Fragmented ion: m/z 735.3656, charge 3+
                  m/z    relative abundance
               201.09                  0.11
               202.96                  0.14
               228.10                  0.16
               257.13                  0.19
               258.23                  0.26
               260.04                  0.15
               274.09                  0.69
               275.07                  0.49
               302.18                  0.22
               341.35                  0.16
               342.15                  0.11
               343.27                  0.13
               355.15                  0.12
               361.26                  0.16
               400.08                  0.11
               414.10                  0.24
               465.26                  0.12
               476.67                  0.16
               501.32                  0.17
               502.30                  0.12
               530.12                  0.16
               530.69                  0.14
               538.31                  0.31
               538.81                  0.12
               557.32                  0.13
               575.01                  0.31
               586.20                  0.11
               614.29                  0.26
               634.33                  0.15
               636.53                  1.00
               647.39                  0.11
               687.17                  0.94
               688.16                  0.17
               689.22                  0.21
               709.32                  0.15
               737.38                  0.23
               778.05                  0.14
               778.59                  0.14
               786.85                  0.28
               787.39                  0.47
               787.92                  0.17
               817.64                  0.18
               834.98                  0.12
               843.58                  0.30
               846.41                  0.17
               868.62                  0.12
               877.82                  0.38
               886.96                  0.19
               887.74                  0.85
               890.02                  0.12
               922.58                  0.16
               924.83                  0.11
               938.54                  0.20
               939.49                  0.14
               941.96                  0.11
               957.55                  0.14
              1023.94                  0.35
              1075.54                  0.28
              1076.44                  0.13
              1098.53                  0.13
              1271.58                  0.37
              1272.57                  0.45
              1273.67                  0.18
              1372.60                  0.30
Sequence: TGDSASLTVTPVHDFTSNVQK [firm]
Calculated mass: 2203.0757 Da
Explained intensity: 46%
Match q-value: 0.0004
Measured neutral mass: 2203.075 Da
Peak labels:
y11++: 636.53
y12++: 687.17
b3: 274.09
y14++: 787.39
y11: 1271.58
y19++: 1023.94
y9++: 538.31
y5: 575.01
y12: 1372.60
y15++: 843.58
y9: 1075.54
b7-H2O: 614.29
b5-H2O: 414.10
y8: 938.54
y16++: 886.96
y2-H2O: 257.13
b4: 361.26
y17++: 922.58
y8 isotope: 939.49
y9 isotope: 1076.44

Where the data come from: Derived from Arabidopsis thaliana. Conditions of this sample: genotype: DCS6 overexpression (YFP tag); treatment: immunoprecipitation bait DCS6 (YFP tag). Proteolysis was carried out with trypsin. MS instrument: Orbitrap Fusion | fragmentation: HCD. Expect fragment mass errors of up to 0.5 m/z.